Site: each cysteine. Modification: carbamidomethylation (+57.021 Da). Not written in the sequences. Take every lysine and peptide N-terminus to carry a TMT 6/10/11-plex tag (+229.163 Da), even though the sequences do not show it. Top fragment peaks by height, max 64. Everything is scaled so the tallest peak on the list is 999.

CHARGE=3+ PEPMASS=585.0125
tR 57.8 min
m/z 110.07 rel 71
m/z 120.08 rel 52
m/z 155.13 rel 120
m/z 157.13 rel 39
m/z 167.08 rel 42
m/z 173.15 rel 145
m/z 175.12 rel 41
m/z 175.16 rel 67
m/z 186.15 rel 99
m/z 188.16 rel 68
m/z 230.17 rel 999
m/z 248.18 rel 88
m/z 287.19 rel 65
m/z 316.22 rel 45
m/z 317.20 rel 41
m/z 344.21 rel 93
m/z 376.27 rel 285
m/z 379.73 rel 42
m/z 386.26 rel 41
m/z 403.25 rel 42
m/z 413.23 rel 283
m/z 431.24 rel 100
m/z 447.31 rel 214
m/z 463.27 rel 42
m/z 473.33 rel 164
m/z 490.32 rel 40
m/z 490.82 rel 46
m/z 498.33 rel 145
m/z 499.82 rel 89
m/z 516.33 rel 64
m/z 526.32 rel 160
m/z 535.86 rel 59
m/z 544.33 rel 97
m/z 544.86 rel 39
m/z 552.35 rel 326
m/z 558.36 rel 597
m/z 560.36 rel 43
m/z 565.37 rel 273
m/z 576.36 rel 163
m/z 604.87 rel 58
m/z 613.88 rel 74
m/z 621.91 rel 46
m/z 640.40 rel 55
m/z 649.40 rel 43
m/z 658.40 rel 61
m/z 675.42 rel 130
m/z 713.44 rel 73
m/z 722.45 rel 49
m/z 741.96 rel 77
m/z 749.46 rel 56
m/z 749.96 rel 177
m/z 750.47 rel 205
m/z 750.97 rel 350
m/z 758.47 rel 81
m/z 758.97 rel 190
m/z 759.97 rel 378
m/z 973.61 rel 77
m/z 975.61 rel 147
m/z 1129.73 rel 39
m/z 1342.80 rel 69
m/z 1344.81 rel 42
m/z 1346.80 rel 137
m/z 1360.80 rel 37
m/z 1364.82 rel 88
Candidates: {"GGS(ph)LPKVEAK": "99%"}
Elemental formula: C67[13C]12H137N15[15N]3O23P; Monoisotopic mass: 1752.0155 Da; Mass error: +0.1 ppm; Share of listed intensity explained: 40%; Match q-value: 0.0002; Protein's organism: Homo sapiens; Measured neutral mass: 1752.016 Da; Stretches of unproven order: P5-K6
Fragment assignments:
m/z 110.07 rel 71 ion unassigned
m/z 120.08 rel 52 ion unassigned
m/z 155.13 rel 120 ion unassigned
m/z 157.13 rel 39 ion unassigned
m/z 167.08 rel 42 ion unassigned
m/z 173.15 rel 145 ion unassigned
m/z 175.12 rel 41 ion unassigned
m/z 175.16 rel 67 ion unassigned
m/z 186.15 rel 99 ion unassigned
m/z 188.16 rel 68 ion unassigned
m/z 230.17 rel 999 ion tag ion
m/z 248.18 rel 88 ion unassigned
m/z 287.19 rel 65 ion b1
m/z 316.22 rel 45 ion a2
m/z 317.20 rel 41 ion unassigned
m/z 344.21 rel 93 ion b2
m/z 376.27 rel 285 ion y1
m/z 379.73 rel 42 ion unassigned
m/z 386.26 rel 41 ion unassigned
m/z 403.25 rel 42 ion unassigned
m/z 413.23 rel 283 ion b3-H3PO4
m/z 431.24 rel 100 ion unassigned
m/z 447.31 rel 214 ion y2
m/z 463.27 rel 42 ion unassigned
m/z 473.33 rel 164 ion unassigned
m/z 490.32 rel 40 ion unassigned
m/z 490.82 rel 46 ion b6-H3PO4 2+
m/z 498.33 rel 145 ion unassigned
m/z 499.82 rel 89 ion unassigned
m/z 516.33 rel 64 ion unassigned
m/z 526.32 rel 160 ion b4-H3PO4
m/z 535.86 rel 59 ion unassigned
m/z 544.33 rel 97 ion unassigned
m/z 544.86 rel 39 ion unassigned
m/z 552.35 rel 326 ion prec-H3PO4 3+
m/z 558.36 rel 597 ion unassigned
m/z 560.36 rel 43 ion unassigned
m/z 565.37 rel 273 ion y6 2+
m/z 576.36 rel 163 ion y3
m/z 604.87 rel 58 ion b8-H3PO4 2+
m/z 613.88 rel 74 ion unassigned
m/z 621.91 rel 46 ion y7 2+
m/z 640.40 rel 55 ion b9-H3PO4 2+
m/z 649.40 rel 43 ion unassigned
m/z 658.40 rel 61 ion unassigned
m/z 675.42 rel 130 ion y4
m/z 713.44 rel 73 ion unassigned
m/z 722.45 rel 49 ion unassigned
m/z 741.96 rel 77 ion unassigned
m/z 749.46 rel 56 ion unassigned
m/z 749.96 rel 177 ion unassigned
m/z 750.47 rel 205 ion unassigned
m/z 750.97 rel 350 ion unassigned
m/z 758.47 rel 81 ion unassigned
m/z 758.97 rel 190 ion unassigned
m/z 759.97 rel 378 ion unassigned
m/z 973.61 rel 77 ion unassigned
m/z 975.61 rel 147 ion unassigned
m/z 1129.73 rel 39 ion y6
m/z 1342.80 rel 69 ion unassigned
m/z 1344.81 rel 42 ion unassigned
m/z 1346.80 rel 137 ion unassigned
m/z 1360.80 rel 37 ion unassigned
m/z 1364.82 rel 88 ion unassigned

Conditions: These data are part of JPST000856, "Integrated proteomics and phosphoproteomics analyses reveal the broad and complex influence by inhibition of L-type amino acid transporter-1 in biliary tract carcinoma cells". The sample derives from Homo sapiens. Proteolytic enzyme: trypsin. Note that the instrument was Q Exactive.